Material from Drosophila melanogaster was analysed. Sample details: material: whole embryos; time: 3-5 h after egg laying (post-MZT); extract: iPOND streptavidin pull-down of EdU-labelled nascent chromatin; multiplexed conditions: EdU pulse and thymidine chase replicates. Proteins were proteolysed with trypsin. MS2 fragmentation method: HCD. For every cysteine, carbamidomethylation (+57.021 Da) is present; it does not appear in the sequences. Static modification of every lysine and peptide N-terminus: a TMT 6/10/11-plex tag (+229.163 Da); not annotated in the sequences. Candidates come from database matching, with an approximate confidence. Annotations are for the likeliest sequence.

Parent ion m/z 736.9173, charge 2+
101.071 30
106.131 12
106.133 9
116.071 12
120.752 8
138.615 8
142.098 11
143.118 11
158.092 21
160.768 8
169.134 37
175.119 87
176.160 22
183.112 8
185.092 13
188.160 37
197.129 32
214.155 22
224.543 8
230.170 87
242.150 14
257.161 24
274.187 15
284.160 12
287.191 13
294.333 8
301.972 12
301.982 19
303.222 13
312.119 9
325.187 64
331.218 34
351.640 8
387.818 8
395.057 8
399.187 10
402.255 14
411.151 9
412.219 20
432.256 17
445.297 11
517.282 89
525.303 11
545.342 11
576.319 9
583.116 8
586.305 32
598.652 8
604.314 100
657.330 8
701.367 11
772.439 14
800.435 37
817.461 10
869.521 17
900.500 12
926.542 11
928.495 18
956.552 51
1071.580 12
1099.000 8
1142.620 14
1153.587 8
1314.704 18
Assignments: 101.071: Q immonium, 158.092: y1-NH3, 169.134: internal PV-CO, 175.119: y1, 185.092: internal SP, 197.129: internal PV, 214.155: internal QI-CO, 230.170: intact tag, 242.150: internal QI, 257.161: y2-NH3, 274.187: y2, 284.160: internal SPV, 303.222: a1, 325.187: internal PVQ, 331.218: b1, 399.187: internal DSPV, 402.255: b2, 412.219: internal SPVQ, 432.256: y4, 517.282: b3, 525.303: internal PVQIS, 545.342: y5, 576.319: a4, 586.305: b4-H2O, 604.314: b4, 701.367: b5, 772.439: a6, 800.435: b6, 869.521: y8, 900.500: a7, 928.495: b7, 956.552: y9, 1071.580: y10, 1142.620: y11
Possible sequences:
1. TADSPVQISAVR | almost certain
Modified residues: only the fixed ones
Molecular formula: C60[13C]4H110N17[15N]O21
Calculated monoisotopic mass: 1471.8197 Da
Precursor mass error: +0.2 ppm